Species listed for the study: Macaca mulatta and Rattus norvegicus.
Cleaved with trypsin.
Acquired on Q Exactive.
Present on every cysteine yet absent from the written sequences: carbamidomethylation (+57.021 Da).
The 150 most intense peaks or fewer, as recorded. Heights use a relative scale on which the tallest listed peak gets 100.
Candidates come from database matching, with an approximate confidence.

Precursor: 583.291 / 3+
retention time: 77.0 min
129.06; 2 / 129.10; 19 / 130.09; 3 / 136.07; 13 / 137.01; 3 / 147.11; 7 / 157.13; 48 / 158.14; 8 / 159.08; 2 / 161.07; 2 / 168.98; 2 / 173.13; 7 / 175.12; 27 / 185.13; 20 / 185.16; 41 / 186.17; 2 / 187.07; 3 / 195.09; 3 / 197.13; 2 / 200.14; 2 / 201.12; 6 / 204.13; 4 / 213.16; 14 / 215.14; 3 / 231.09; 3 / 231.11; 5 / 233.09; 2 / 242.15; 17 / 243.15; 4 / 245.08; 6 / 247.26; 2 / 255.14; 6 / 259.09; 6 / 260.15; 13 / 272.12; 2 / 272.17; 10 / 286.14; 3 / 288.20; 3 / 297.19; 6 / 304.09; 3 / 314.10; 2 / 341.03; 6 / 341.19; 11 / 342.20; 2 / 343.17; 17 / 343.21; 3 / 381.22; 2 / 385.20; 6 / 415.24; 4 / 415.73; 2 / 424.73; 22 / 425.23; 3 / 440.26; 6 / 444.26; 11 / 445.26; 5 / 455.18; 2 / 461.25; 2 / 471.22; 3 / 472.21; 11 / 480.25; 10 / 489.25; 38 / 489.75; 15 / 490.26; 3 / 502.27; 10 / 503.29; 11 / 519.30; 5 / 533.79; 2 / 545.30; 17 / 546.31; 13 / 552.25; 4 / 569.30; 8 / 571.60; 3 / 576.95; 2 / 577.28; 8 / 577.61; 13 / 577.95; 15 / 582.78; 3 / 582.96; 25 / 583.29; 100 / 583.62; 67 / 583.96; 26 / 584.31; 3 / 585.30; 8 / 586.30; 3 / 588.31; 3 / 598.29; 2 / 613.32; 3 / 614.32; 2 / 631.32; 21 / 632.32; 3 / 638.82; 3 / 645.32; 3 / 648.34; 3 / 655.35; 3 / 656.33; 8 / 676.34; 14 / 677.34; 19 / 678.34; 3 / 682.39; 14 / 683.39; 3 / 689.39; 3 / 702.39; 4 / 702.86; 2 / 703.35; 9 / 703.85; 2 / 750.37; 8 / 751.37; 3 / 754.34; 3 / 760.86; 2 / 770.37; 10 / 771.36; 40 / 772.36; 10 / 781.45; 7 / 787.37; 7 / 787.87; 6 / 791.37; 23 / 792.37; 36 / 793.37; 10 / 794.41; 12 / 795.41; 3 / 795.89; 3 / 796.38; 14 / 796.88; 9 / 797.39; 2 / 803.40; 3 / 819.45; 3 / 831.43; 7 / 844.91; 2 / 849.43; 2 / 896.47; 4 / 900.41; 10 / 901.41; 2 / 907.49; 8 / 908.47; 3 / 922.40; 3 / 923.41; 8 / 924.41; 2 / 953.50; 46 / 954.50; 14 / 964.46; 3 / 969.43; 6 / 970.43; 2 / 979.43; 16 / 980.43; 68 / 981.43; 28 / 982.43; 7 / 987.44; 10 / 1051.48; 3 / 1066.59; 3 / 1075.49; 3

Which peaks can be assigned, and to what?
175.12 y1 | 519.30 y4 | 260.15 y4²⁺ | 648.34 y5 | 381.22 y6²⁺ | 424.73 y7²⁺ | 489.25 y8²⁺ | 638.82 y11²⁺ | 703.35 y12²⁺ | 760.86 y13²⁺ | 796.38 y14²⁺ | 343.17 b3 | 472.21 b4 | 585.30 b5 | 656.33 b6 | 771.36 b7 | 900.41 b8 | 987.44 b9 | 787.37 b14²⁺ | 415.24 y3-NH3 | 502.27 y4-NH3 | 631.32 y5-NH3 | 831.43 y7-NH3 | 415.73 y7-H2O²⁺ | 480.25 y8-H2O²⁺ | 1075.49 y9-NH3 | 455.18 b4-NH3 | 754.34 b7-NH3 | 969.43 b9-H2O | 577.28 precursor-H2O³⁺ | 577.61 precursor-NH3³⁺ | 583.29 precursor³⁺ | 425.23 y7²⁺ iso1 | 489.75 y8²⁺ iso1 | 490.26 y8²⁺ iso2 | 577.95 precursor-NH3³⁺ iso1 | 583.62 precursor³⁺ iso1 | 583.96 precursor³⁺ iso2 | 586.30 b5 iso1 | 632.32 y5-NH3 iso1 | 703.85 y12²⁺ iso1 | 772.36 b7 iso1 | 787.87 b14²⁺ iso1 | 901.41 b8 iso1

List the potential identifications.
RADQ[Deamidated]LADESLESTRR
Confidence: 99%

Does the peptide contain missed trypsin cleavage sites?
The chain stayed uncut after R1 and R14, which makes 2.

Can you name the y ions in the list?
y1, y4, y5, y6, y7, y8, y11, y12, y13 and y14.

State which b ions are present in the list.
b3, b4, b5, b6, b7, b8, b9 and b14.

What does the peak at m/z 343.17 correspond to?
At m/z 343.17: b3, corresponding to the first 3 residues (RAD), charge 1+.